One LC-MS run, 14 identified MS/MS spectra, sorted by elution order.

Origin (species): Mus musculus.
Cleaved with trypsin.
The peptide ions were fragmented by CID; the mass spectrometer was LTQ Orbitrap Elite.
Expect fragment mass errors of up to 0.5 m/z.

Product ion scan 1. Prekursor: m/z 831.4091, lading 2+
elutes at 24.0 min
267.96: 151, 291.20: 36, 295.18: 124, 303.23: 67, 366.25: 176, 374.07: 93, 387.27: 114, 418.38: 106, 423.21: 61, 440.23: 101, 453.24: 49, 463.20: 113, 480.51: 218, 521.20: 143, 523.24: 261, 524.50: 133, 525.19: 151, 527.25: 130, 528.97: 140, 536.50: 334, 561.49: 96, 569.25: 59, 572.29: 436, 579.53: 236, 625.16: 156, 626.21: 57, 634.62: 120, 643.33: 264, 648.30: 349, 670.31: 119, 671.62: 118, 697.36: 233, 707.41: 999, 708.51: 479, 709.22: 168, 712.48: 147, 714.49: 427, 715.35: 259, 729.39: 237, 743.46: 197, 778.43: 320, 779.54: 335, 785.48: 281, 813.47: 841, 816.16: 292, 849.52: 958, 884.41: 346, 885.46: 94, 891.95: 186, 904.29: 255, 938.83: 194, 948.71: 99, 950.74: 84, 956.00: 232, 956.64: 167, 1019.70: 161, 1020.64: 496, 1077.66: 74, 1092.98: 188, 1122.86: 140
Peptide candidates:
1. AAGGPM[Oxidation]AAAVAAPSAGM[Oxidation]TK: probable
Modifications: oxidation on M6 and oxidation on M17
Monoisotopic mass: 1660.7913 Da
Source protein: Golgi-associated RAB2B interactor protein 3 (Garin3, Q5STT6)
Taxon: Mus musculus
Peak assignments: y5 523.24 | y7 +PS 707.41 | y8 +A 778.43 | y9 +A 849.52 | y11 +AV 1019.70 | b7 572.29 | b8 +A 643.33 | b9 +A 714.49 | b10 +V 813.47 | b11 +A 884.41 | a10 785.48 | y7 isotope 708.51 | b9 isotope 715.35 | b11 isotope 885.46

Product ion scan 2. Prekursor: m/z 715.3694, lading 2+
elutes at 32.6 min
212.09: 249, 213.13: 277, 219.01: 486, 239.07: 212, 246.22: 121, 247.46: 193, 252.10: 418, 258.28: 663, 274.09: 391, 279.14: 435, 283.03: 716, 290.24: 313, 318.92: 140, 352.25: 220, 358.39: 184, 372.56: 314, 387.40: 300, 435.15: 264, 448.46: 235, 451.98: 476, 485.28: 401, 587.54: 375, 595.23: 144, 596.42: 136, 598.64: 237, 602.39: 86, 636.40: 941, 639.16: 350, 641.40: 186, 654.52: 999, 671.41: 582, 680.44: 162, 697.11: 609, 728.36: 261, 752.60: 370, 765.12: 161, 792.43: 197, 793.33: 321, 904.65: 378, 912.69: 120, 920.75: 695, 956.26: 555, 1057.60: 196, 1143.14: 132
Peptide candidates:
1. AM[Oxidation]YQEHGPLLVR: probable
Modifications: oxidation on M2
Monoisotopic mass: 1428.7184 Da
Source protein: Actin-like protein 10 (Actl10, A2AKE7)
Taxon: Mus musculus
Peak assignments: y2 +VR 274.09 | y3 +L 387.40 | y6 +GPL 654.52 | y8 +EH 920.75 | b2 +AM[Oxidation] 219.01 | b5 +YQE 639.16

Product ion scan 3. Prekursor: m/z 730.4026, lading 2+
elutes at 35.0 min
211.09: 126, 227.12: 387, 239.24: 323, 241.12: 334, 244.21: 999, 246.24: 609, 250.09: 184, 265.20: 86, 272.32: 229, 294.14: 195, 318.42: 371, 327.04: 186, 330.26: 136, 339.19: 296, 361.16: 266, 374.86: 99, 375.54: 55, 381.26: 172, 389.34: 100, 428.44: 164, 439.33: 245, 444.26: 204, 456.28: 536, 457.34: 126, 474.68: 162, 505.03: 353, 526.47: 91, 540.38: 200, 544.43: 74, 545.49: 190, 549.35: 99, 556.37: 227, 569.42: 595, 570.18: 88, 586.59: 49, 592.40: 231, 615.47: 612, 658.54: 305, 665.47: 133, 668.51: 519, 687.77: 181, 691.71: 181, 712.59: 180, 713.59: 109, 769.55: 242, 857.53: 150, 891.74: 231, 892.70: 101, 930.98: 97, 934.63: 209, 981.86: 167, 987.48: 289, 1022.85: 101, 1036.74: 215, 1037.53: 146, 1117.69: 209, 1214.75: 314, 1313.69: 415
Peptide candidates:
1. SRPVESIM[Oxidation]ALNVK: secure
Modifications: oxidation on M8
Monoisotopic mass: 1458.7864 Da
Source protein: Cilia-and flagella-associated protein 96 (Cfap96, Q3U1D9)
Taxon: Mus musculus
Peak assignments: y2 +VK 246.24 | y5 +ALN 544.43 | b2 +SR 244.21 | b5 +PVE 569.42 | b7 +SI 769.55 | b9 +M[Oxidation]A 987.48 | b11 +LN 1214.75 | b12 +V 1313.69 | y5-H2O 526.47 | b2-NH3 227.12

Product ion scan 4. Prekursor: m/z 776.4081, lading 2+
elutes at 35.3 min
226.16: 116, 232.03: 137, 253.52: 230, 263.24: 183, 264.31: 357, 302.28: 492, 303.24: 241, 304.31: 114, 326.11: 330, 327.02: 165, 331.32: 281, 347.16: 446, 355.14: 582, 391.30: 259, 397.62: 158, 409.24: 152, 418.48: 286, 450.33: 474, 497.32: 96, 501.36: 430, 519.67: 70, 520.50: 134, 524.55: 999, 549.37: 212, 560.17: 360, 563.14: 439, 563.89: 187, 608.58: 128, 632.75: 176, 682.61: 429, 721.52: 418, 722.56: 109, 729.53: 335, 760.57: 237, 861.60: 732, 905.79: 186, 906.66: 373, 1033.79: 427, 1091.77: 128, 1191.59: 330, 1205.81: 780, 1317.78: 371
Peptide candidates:
1. FAQATQITQISSEK: secure
Modifications: none
Monoisotopic mass: 1550.7940 Da
Source protein: Spermatogenesis-associated protein 32 (Spata32, Q8C5V0)
Taxon: Mus musculus
Peak assignments: y4 450.33 | y8 905.79 | y9 +Q 1033.79 | y11 +AT 1205.81 | b3 +FAQ 347.16 | b4 +A 418.48 | b5 +T 519.67 | b7 +QI 760.57 | b8 +T 861.60 | b5-H2O 501.36

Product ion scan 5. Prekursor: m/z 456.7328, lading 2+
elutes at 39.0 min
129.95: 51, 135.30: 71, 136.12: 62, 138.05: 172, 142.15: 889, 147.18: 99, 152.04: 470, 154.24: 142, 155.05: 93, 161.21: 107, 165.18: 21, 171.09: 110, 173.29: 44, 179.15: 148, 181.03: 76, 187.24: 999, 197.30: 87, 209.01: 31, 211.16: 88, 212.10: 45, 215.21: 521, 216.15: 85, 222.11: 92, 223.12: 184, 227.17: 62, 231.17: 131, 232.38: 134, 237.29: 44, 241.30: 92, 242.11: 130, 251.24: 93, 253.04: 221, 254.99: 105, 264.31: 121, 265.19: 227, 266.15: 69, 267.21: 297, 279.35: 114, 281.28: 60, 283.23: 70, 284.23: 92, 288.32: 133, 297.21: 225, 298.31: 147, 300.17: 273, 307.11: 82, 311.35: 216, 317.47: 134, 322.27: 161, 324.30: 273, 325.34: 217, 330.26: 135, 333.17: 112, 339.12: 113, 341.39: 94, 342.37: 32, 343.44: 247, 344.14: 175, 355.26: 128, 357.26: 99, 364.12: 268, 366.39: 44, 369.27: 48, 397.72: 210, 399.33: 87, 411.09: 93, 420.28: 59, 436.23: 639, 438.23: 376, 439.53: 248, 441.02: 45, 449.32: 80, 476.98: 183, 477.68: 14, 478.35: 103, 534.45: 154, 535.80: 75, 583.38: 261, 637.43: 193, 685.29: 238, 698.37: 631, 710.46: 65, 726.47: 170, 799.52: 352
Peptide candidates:
1. ITDFGFGR: secure
Modifications: none
Monoisotopic mass: 911.4501 Da
Source protein: Testis-specific serine/threonine-protein kinase 6 (Tssk6, Q925K9)
Taxon: Mus musculus
Peak assignments: y4 436.23 | y5 +F 583.38 | y6 +D 698.37 | y7 +T 799.52 | b2 +IT 215.21 | b3 +D 330.26 | a2 187.24 | a7 710.46

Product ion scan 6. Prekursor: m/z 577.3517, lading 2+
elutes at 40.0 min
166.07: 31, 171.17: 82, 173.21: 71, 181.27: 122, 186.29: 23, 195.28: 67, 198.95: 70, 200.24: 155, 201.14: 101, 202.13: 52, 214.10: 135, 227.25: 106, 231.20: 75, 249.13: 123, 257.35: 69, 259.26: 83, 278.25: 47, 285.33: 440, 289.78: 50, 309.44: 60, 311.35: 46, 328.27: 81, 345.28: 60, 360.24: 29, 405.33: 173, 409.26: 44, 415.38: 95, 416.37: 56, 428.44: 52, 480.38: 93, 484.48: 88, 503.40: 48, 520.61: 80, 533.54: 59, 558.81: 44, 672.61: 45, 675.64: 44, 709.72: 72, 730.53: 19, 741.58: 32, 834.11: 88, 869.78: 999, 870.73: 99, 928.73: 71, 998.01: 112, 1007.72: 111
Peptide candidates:
1. GVQPTILQAVK: probable
Modifications: none
Monoisotopic mass: 1152.6867 Da
Source protein: Serine protease 52 (Prss52, Q9D9M0)
Taxon: Mus musculus
Peak assignments: y8 869.78 | y9 +Q 998.01 | b3 +GVQ 285.33 | b7 709.72 | b10 +QAV 1007.72 | y4-NH3 428.44 | a3 257.35 | y8 isotope 870.73

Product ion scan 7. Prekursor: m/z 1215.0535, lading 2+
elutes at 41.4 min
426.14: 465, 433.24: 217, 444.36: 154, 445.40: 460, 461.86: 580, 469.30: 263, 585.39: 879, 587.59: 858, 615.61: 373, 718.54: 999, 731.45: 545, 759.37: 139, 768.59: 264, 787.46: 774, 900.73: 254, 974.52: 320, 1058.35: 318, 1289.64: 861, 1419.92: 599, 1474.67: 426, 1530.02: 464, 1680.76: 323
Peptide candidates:
1. LQYGTSVDM[Oxidation]EPEYISDGPQQR: probable
Modifications: oxidation on M9
Monoisotopic mass: 2428.0853 Da
Source protein: Cytosolic 5'-nucleotidase 1B (Nt5c1b, Q91YE9)
Taxon: Mus musculus
Peak assignments: y5 585.39 | y7 +SD 787.46 | y8 +I 900.73 | y11 +PEY 1289.64 | y14 +DM[Oxidation]E 1680.76 | b4-H2O 444.36 | b7-H2O 731.45

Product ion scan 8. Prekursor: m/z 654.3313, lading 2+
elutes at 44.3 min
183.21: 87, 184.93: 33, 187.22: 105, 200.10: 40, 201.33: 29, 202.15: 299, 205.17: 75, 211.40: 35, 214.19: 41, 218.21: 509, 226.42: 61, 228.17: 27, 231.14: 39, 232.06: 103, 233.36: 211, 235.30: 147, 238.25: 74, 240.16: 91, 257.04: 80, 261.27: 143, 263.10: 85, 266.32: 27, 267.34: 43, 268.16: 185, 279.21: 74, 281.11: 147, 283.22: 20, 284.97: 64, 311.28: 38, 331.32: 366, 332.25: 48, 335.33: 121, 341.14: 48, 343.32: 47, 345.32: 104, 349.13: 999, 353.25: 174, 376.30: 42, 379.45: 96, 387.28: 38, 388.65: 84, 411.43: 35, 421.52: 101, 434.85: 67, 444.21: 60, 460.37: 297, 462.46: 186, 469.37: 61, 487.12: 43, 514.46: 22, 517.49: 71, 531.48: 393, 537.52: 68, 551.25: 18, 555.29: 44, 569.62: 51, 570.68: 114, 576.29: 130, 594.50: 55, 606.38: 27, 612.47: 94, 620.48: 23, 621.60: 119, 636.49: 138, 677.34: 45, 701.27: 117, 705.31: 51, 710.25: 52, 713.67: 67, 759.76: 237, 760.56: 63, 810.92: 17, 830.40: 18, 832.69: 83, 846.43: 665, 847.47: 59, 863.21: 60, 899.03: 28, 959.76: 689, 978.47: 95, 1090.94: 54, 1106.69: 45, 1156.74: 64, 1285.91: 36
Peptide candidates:
1. SNM[Oxidation]ISDLAELAK: secure
Modifications: oxidation on M3
Monoisotopic mass: 1306.6439 Da
Source protein: Leucine-rich repeat-containing protein 23 (Lrrc23, O35125)
Taxon: Mus musculus
Peak assignments: y2 +AK 218.21 | y3 +L 331.32 | y4 +E 460.37 | y5 +A 531.48 | y8 +SDL 846.43 | y9 +I 959.76 | y10 +M[Oxidation] 1106.69 | b2 +SN 202.15 | b3 +M[Oxidation] 349.13 | b4 +I 462.46 | y5-NH3 514.46 | b4-H2O 444.21 | b8-H2O 830.40 | y8 isotope 847.47

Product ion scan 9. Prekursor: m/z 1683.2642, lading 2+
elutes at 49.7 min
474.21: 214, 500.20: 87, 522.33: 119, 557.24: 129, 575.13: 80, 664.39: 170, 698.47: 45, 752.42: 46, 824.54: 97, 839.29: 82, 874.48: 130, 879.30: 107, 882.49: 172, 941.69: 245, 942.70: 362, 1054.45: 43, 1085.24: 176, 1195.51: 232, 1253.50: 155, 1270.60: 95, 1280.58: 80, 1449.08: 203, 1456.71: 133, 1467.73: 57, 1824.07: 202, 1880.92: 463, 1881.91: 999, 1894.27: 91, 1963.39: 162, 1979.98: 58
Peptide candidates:
1. TTSTM[Oxidation]DVSTDSEDVPQLSGQSEIPSAEDLPGR: probable
Modifications: oxidation on M5
Monoisotopic mass: 3364.5100 Da
Source protein: Sperm equatorial segment protein 1 (Spesp1, Q9D5A0)
Taxon: Mus musculus
Peak assignments: y5 557.24 | y10 1054.45 | y12 +SE 1270.60 | y18 1880.92 | y19 +V 1979.98 | b7 752.42 | b8 +S 839.29 | b12-H2O 1253.50 | b14-H2O 1467.73

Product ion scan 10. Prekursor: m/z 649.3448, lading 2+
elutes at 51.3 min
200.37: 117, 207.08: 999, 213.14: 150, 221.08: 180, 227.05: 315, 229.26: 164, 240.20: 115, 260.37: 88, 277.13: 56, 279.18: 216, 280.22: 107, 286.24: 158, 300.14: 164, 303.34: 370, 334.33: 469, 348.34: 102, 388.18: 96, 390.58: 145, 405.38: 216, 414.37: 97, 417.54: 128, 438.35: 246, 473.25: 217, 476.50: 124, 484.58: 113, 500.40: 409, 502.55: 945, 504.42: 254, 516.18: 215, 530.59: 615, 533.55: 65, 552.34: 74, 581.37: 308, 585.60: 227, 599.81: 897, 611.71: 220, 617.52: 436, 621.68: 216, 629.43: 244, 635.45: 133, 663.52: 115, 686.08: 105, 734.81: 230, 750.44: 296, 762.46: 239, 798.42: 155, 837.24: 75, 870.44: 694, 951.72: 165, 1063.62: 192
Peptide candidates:
1. SFLSISYPVER: secure
Modifications: none
Monoisotopic mass: 1296.6714 Da
Source protein: Actin-related protein T3 (Actrt3, Q8BXF8)
Taxon: Mus musculus
Peak assignments: y4 500.40 | y5 +Y 663.52 | y6 +S 750.44 | y9 +LSI 1063.62 | b3 +SFL 348.34 | b6 +SIS 635.45 | b7 +Y 798.42 | y2-H2O 286.24 | a2 207.08

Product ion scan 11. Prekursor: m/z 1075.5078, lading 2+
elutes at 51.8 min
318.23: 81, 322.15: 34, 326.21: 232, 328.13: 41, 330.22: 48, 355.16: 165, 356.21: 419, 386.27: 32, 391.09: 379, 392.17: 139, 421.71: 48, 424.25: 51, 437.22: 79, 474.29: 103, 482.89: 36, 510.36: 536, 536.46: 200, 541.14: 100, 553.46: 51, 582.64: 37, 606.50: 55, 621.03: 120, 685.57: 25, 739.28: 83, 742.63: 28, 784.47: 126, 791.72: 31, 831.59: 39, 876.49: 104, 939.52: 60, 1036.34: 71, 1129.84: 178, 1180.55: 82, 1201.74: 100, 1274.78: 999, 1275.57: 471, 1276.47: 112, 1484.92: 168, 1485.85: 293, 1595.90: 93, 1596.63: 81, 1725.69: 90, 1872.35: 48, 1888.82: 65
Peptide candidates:
1. DQFFQPIPASDLNATNEDK: probable
Modifications: none
Monoisotopic mass: 2148.9964 Da
Source protein: Equatorin (Eqtn, Q9D9V2)
Taxon: Mus musculus
Peak assignments: y5 606.50 | y9²⁺ 510.36 | y12 +PAS 1274.78 | y14 +PI 1484.92 | b7 876.49 | b17 1888.82 | y13-H2O²⁺ 685.57 | y15-NH3 1595.90 | y3 or b3 391.09

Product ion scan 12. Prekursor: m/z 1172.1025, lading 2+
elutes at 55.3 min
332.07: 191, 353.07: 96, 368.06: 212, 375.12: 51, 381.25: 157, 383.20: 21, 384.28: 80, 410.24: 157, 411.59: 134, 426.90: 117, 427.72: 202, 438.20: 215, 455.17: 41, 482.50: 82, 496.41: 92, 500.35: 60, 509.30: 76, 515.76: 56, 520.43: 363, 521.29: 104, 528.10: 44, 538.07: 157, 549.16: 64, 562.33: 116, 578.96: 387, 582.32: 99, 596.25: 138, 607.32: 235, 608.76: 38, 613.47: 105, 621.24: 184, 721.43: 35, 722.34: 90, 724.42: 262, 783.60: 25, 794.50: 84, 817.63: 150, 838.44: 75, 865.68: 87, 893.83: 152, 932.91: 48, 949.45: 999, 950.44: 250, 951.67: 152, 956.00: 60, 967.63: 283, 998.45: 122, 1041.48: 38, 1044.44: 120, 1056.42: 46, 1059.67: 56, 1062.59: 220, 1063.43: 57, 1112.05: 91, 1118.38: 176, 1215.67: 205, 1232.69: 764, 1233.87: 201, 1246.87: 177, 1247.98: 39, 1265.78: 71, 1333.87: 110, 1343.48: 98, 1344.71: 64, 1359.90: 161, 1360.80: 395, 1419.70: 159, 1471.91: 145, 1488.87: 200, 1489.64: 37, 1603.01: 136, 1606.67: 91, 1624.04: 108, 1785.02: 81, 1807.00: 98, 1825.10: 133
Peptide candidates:
1. ISNINAEIQQGLLGGNNSPEFK: probable
Modifications: none
Monoisotopic mass: 2342.1866 Da
Source protein: Sperm equatorial segment protein 1 (Spesp1, Q9D5A0)
Taxon: Mus musculus
Peak assignments: y4 520.43 | y5 +S 607.32 | y6 +N 721.43 | y9 +GGN 949.45 | y10 +L 1062.59 | y12 +GL 1232.69 | y13 +Q 1360.80 | y14 +Q 1488.87 | b6 613.47 | y12-NH3 1215.67 | y17-NH3 1785.02 | b4-H2O 410.24 | b6-NH3 596.25 | b7-H2O 724.42 | b8-NH3 838.44 | b18-NH3 1807.00 | y4 isotope 521.29 | y9 isotope 950.44 | y10 isotope 1063.43 | y12 isotope 1233.87

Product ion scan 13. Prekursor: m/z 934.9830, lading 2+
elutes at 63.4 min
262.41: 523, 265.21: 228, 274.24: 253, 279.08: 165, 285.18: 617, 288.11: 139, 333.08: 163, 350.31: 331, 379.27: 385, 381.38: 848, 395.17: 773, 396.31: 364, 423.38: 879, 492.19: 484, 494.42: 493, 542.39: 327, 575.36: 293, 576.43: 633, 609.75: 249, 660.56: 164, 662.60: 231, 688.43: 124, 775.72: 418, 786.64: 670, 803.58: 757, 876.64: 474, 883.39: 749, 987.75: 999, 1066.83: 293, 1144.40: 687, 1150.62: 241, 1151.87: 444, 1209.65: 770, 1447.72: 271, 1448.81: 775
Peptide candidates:
1. DLGHPGLLLAYGEEAWK: probable
Modifications: none
Monoisotopic mass: 1867.9468 Da
Source protein: Ciliary microtubule inner protein 2A (Cimip2a, Q9D4K5)
Taxon: Mus musculus
Peak assignments: y2 +WK 333.08 | y9 1066.83 | b4 423.38 | b8 803.58 | b10 +LA 987.75 | b10²⁺ 494.42 | b11 +Y 1150.62 | b14-H2O 1447.72 | y5 or a7 662.60

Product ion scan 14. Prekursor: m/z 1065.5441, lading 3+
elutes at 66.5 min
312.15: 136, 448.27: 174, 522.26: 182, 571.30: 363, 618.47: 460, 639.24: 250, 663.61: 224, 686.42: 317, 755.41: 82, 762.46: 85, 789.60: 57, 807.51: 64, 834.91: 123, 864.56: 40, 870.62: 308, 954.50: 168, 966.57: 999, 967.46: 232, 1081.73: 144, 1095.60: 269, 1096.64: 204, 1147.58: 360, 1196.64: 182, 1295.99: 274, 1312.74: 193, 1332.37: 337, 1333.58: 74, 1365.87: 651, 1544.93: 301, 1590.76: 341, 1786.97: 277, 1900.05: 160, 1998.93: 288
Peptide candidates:
1. HIYDYNLNLNASDGPVLVTEPALNPLADR: probable
Modifications: none
Monoisotopic mass: 3193.6044 Da
Source protein: Actin-related protein T3 (Actrt3, Q8BXF8)
Taxon: Mus musculus
Peak assignments: y5 571.30 | y9 966.57 | y10 +E 1095.60 | y11 +T 1196.64 | y21²⁺ 1081.73 | b14 1590.76 | b16 +PV 1786.97 | b17 +L 1900.05 | b18 +V 1998.93 | b24²⁺ 1312.74 | y9 isotope 967.46 | y10 isotope 1096.64